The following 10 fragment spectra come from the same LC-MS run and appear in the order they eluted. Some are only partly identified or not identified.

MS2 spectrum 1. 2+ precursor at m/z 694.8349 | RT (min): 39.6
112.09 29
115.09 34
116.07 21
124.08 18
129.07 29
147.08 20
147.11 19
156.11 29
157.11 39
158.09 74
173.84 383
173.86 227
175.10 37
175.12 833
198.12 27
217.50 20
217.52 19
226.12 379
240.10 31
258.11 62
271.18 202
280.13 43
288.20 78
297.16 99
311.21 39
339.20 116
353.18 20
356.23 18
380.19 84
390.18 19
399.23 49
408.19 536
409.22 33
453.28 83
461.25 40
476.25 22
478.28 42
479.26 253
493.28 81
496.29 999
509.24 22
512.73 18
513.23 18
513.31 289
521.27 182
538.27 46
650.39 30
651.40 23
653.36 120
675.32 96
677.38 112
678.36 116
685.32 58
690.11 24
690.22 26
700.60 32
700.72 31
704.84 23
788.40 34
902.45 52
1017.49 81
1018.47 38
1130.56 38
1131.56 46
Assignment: EQIDNIHEAYR at M+1
P(correct): 0.99
Alternative assignments: n/a
Matched peaks:
m/z 175.12: y1
m/z 409.22: y3
m/z 538.27: y4
m/z 675.32: y5
m/z 788.40: y6
m/z 902.45: y7
m/z 1017.49: y8
m/z 509.24: y8(2+)
m/z 1130.56: y9
m/z 258.11: b2
m/z 157.11: y1-H2O
m/z 158.09: y1-NH3
m/z 240.10: b2-H2O
m/z 353.18: b3-H2O
m/z 685.32: precursor-H2O(2+)
m/z 380.19: IHE internal
m/z 112.09: imm(R-NH3)
m/z 1131.56: y9 isotope

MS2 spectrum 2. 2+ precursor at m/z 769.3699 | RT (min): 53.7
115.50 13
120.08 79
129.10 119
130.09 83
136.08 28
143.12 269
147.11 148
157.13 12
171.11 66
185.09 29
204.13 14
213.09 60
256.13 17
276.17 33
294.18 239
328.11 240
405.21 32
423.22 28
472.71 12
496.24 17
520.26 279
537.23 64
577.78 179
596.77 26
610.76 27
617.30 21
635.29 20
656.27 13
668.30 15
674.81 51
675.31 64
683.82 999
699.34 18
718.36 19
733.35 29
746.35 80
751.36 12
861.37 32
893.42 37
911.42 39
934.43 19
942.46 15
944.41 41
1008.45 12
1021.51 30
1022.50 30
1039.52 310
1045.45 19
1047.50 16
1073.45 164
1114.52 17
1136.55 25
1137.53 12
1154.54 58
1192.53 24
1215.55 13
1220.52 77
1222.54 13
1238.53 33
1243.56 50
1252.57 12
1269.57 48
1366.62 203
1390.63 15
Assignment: AVPDDPSRFEEFK at M+1
P(correct): 0.99
Alternative assignments: n/a
Matched peaks:
m/z 147.11: y1
m/z 294.18: y2
m/z 423.22: y3
m/z 699.34: y5
m/z 942.46: y7
m/z 1039.52: y8
m/z 520.26: y8(2+)
m/z 1154.54: y9
m/z 577.78: y9(2+)
m/z 1269.57: y10
m/z 635.29: y10(2+)
m/z 1366.62: y11
m/z 683.82: y11(2+)
m/z 733.35: y12(2+)
m/z 171.11: b2
m/z 1114.52: b10
m/z 1243.56: b11
m/z 1390.63: b12
m/z 129.10: y1-H2O
m/z 130.09: y1-NH3
m/z 276.17: y2-H2O
m/z 405.21: y3-H2O
m/z 1021.51: y8-H2O
m/z 1022.50: y8-NH3
m/z 674.81: y11-H2O(2+)
m/z 675.31: y11-NH3(2+)
m/z 143.12: a2
m/z 185.09: PS internal
m/z 213.09: PD internal
m/z 328.11: PDD internal
m/z 617.30: PSRFE internal
m/z 668.30: PDDPSR internal
m/z 746.35: PSRFEE internal
m/z 120.08: imm(F)

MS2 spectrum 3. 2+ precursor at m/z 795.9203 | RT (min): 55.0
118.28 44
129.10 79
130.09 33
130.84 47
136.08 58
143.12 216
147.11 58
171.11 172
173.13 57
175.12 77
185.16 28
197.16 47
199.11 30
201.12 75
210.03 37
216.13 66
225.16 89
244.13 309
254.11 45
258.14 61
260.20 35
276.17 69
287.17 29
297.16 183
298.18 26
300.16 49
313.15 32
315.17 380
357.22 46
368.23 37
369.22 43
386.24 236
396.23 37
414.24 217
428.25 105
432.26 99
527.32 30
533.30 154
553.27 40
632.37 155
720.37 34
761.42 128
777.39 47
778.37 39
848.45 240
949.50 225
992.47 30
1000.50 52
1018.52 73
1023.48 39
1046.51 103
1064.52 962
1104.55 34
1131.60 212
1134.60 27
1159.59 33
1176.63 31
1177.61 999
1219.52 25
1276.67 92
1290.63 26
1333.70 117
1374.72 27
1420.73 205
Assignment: AVSGVIS[+27.9949]TSEVTGVTR
P(correct): 0.90
Alternative assignments: n/a
Matched peaks:
m/z 175.12: y1
m/z 276.17: y2
m/z 432.26: y4
m/z 533.30: y5
m/z 632.37: y6
m/z 761.42: y7
m/z 848.45: y8
m/z 949.50: y9
m/z 1064.52: y10
m/z 1177.61: y11
m/z 1276.67: y12
m/z 1333.70: y13
m/z 1420.73: y14
m/z 171.11: b2
m/z 258.14: b3
m/z 315.17: b4
m/z 414.24: b5
m/z 527.32: b6
m/z 1159.59: b12
m/z 1046.51: y10-H2O
m/z 297.16: b4-H2O
m/z 396.23: b5-H2O
m/z 143.12: a2
m/z 287.17: a4
m/z 386.24: a5
m/z 173.13: VT-CO internal
m/z 201.12: VT internal
m/z 244.13: VSG internal
m/z 357.22: SGVI internal

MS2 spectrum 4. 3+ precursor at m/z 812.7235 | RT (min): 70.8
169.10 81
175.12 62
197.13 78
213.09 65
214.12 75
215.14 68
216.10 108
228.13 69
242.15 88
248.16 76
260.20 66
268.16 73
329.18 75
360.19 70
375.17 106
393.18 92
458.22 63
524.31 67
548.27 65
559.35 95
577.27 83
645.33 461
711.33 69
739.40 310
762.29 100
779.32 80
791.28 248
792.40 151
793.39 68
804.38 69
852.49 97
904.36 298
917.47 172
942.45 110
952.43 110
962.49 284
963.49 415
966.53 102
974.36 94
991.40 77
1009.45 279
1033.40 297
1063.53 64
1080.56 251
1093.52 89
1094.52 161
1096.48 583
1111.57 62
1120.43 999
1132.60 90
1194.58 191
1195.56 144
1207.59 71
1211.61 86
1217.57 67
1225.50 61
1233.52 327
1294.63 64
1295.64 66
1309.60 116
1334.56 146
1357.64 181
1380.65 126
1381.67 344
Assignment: NTLEVDGVNIANVSGC[+57.0215]FPSSQAR at M+1
P(correct): 0.98
Alternative assignments: n/a
Matched peaks:
m/z 175.12: y1
m/z 548.27: y5
m/z 645.33: y6
m/z 792.40: y7
m/z 952.43: y8
m/z 1009.45: y9
m/z 1096.48: y10
m/z 1195.56: y11
m/z 1309.60: y12
m/z 1380.65: y13
m/z 804.38: y15(2+)
m/z 216.10: b2
m/z 329.18: b3
m/z 458.22: b4
m/z 942.45: b9
m/z 711.33: b7-H2O

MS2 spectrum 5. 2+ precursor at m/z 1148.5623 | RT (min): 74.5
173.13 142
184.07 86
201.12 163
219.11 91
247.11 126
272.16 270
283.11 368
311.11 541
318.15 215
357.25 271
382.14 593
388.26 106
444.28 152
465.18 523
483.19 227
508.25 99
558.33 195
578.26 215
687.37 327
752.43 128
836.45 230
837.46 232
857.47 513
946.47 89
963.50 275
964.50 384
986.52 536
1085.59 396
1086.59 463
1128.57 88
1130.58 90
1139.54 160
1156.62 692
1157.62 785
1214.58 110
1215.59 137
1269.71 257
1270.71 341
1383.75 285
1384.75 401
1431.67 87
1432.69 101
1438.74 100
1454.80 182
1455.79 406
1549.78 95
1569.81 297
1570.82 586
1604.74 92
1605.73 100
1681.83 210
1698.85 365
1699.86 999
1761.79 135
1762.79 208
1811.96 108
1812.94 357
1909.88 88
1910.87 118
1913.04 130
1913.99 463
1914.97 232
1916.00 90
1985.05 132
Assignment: M[+15.9949]YATIEDANLAVEGIENSPIK at M+2
P(correct): 0.95
Alternative assignments: n/a
Matched peaks:
m/z 357.25: y3
m/z 444.28: y4
m/z 558.33: y5
m/z 687.37: y6
m/z 857.47: y8
m/z 986.52: y9
m/z 1085.59: y10
m/z 1156.62: y11
m/z 1269.71: y12
m/z 1383.75: y13
m/z 1454.80: y14
m/z 1569.81: y15
m/z 1698.85: y16
m/z 311.11: b2
m/z 382.14: b3
m/z 483.19: b4
m/z 1681.83: y16-NH3
m/z 247.11: b2-CH4SO
m/z 318.15: b3-CH4SO
m/z 465.18: b4-H2O
m/z 578.26: b5-H2O
m/z 283.11: a2
m/z 1086.59: y10 isotope
m/z 1157.62: y11 isotope
m/z 1270.71: y12 isotope
m/z 1384.75: y13 isotope
m/z 1455.79: y14 isotope
m/z 1570.82: y15 isotope
m/z 1699.86: y16 isotope

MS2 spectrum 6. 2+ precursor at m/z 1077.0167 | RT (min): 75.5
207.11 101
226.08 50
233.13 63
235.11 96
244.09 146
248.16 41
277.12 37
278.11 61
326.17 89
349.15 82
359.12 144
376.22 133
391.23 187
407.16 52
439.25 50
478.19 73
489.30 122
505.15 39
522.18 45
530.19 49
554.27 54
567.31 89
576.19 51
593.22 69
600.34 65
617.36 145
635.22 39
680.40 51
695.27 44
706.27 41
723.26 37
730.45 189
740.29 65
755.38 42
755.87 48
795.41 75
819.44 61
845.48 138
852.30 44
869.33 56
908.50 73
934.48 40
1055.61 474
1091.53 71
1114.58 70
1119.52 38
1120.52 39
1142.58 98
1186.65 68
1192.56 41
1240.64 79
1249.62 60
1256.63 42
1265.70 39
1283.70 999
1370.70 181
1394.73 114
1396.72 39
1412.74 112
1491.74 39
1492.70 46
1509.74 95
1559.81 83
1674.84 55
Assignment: AYNEDFEPMPIDIQIGATK at M+1
P(correct): 0.99
Alternative assignments: n/a
Matched peaks:
m/z 248.16: y2
m/z 376.22: y4
m/z 489.30: y5
m/z 617.36: y6
m/z 730.45: y7
m/z 845.48: y8
m/z 1055.61: y10
m/z 1186.65: y11
m/z 1283.70: y12
m/z 1412.74: y13
m/z 1559.81: y14
m/z 1674.84: y15
m/z 235.11: b2
m/z 349.15: b3
m/z 478.19: b4
m/z 593.22: b5
m/z 740.29: b6
m/z 869.33: b7
m/z 600.34: y6-NH3
m/z 1265.70: y12-H2O
m/z 1394.73: y13-H2O
m/z 576.19: b5-NH3
m/z 723.26: b6-NH3
m/z 852.30: b7-NH3
m/z 207.11: a2
m/z 226.08: NE-H2O internal
m/z 244.09: NE internal
m/z 277.12: FE internal
m/z 278.11: YN internal
m/z 326.17: PID internal
m/z 359.12: NED internal
m/z 407.16: YNE internal
m/z 522.18: YNED internal
m/z 554.27: PMPID internal
m/z 567.31: PIDIQ internal
m/z 680.40: PIDIQI internal

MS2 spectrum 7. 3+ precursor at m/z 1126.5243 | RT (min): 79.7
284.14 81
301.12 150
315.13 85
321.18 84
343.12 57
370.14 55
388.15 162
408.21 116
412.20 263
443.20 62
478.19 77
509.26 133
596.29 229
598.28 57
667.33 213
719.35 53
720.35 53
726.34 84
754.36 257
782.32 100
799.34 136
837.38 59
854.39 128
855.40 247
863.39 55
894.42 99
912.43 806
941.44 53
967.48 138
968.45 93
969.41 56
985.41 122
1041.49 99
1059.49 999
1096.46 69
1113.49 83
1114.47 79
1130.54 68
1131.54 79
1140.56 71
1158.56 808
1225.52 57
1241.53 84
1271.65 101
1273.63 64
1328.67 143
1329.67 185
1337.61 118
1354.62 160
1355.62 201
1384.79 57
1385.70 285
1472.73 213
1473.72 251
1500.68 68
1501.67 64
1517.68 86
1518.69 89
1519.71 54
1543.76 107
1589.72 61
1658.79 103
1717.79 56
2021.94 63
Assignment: DNASPWQWQQIYAQDASGGIVFGTSASTSSSK at M+3
P(correct): 0.98
Alternative assignments: n/a
Matched peaks:
m/z 321.18: y3
m/z 408.21: y4
m/z 509.26: y5
m/z 596.29: y6
m/z 667.33: y7
m/z 754.36: y8
m/z 855.40: y9
m/z 912.43: y10
m/z 1059.49: y11
m/z 1158.56: y12
m/z 1271.65: y13
m/z 1328.67: y14
m/z 1385.70: y15
m/z 1472.73: y16
m/z 1543.76: y17
m/z 1658.79: y18
m/z 1131.54: y23(2+)
m/z 301.12: b3
m/z 388.15: b4
m/z 799.34: b7
m/z 985.41: b8
m/z 1113.49: b9
m/z 1241.53: b10
m/z 1354.62: b11
m/z 1517.68: b12
m/z 894.42: y10-H2O
m/z 1041.49: y11-H2O
m/z 1140.56: y12-H2O
m/z 370.14: b4-H2O
m/z 782.32: b7-NH3
m/z 1096.46: b9-NH3
m/z 1337.61: b11-NH3
m/z 284.14: PW internal
m/z 315.13: AQD internal
m/z 412.20: PWQ internal
m/z 443.20: QWQ internal
m/z 478.19: YAQD internal
m/z 598.28: PWQW internal
m/z 726.34: PWQWQ internal
m/z 854.39: PWQWQQ internal
m/z 1329.67: y14 isotope
m/z 1355.62: b11 isotope
m/z 1473.72: y16 isotope
m/z 1518.69: b12 isotope

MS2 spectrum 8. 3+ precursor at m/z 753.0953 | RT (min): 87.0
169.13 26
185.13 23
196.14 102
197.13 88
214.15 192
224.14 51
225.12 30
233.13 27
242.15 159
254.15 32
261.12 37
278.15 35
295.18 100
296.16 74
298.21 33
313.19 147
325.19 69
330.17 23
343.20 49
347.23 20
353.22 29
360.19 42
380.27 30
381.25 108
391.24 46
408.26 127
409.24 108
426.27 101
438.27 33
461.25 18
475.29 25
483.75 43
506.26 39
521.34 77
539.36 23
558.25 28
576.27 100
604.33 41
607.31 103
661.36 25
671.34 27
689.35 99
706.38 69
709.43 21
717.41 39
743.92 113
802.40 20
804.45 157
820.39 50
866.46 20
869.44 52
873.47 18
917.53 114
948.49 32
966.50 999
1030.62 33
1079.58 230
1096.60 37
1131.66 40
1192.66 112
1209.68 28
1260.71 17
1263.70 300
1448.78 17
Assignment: LQTIPGVVSTETLISLEQSIK at M+1
P(correct): 0.99
Alternative assignments: n/a
Matched peaks:
m/z 347.23: y3
m/z 475.29: y4
m/z 604.33: y5
m/z 717.41: y6
m/z 804.45: y7
m/z 917.53: y8
m/z 1030.62: y9
m/z 1131.66: y10
m/z 1260.71: y11
m/z 1448.78: y13
m/z 242.15: b2
m/z 343.20: b3
m/z 709.43: b7
m/z 224.14: b2-H2O
m/z 225.12: b2-NH3
m/z 325.19: b3-H2O
m/z 438.27: b4-H2O
m/z 214.15: a2
m/z 254.15: PGV internal
m/z 330.17: SLE internal
m/z 353.22: PGVV internal

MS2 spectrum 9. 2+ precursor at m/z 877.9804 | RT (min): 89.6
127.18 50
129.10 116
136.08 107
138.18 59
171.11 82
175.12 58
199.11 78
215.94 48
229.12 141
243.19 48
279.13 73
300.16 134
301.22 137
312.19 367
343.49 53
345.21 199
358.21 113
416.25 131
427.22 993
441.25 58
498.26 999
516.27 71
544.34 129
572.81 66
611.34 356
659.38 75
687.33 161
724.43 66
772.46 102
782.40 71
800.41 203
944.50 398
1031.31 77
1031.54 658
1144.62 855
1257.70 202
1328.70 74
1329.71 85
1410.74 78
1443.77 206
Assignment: [+27.9949]-GIIDAILSGDIDKAPTK
P(correct): 0.90
Alternative assignments: n/a
Matched peaks:
m/z 345.21: y3
m/z 416.25: y4
m/z 544.34: y5
m/z 659.38: y6
m/z 772.46: y7
m/z 944.50: y9
m/z 1031.54: y10
m/z 516.27: y10(2+)
m/z 1144.62: y11
m/z 572.81: y11(2+)
m/z 1257.70: y12
m/z 1443.77: y14
m/z 199.11: b2
m/z 312.19: b3
m/z 427.22: b4
m/z 498.26: b5
m/z 611.34: b6
m/z 724.43: b7
m/z 1410.74: b14
m/z 129.10: y1-H2O
m/z 171.11: a2
m/z 229.12: ID internal
m/z 300.16: IDA internal

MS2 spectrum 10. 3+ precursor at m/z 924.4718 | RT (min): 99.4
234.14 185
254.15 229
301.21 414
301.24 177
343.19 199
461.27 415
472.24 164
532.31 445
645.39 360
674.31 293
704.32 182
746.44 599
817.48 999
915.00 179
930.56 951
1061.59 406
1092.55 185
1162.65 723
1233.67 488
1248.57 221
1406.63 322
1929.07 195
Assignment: ASIAEMATM[+15.9949]GTSVASIATMIATIANLSK at M+1
P(correct): 0.80
Alternative assignments: ASIAEM[+15.9949]ATMGTSVASIATMIATIANLSK at M+1 (0.10)
Positional isomers that this scan does not fully resolve.
Matched peaks (best match):
m/z 234.14: y2
m/z 461.27: y4
m/z 532.31: y5
m/z 645.39: y6
m/z 746.44: y7
m/z 817.48: y8
m/z 930.56: y9
m/z 1061.59: y10
m/z 1162.65: y11
m/z 1233.67: y12
m/z 343.19: b4
m/z 472.24: b5
m/z 674.31: b7
m/z 254.15: b3-H2O
m/z 1248.57: b13-H2O
m/z 1406.63: b15-H2O

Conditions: The sample was obtained from Segatella baroniae B14. Protein extraction, SDS-PAGE, in-gel tryptic digest, STAGE tips; nano-LC (C18, 110 min gradient) on Q Exactive HF-X, label-free quantification with MaxQuant. The sample: strain: B14; material: cells; medium: M2-B. The enzyme used for digestion was trypsin. Peptides were fragmented with HCD.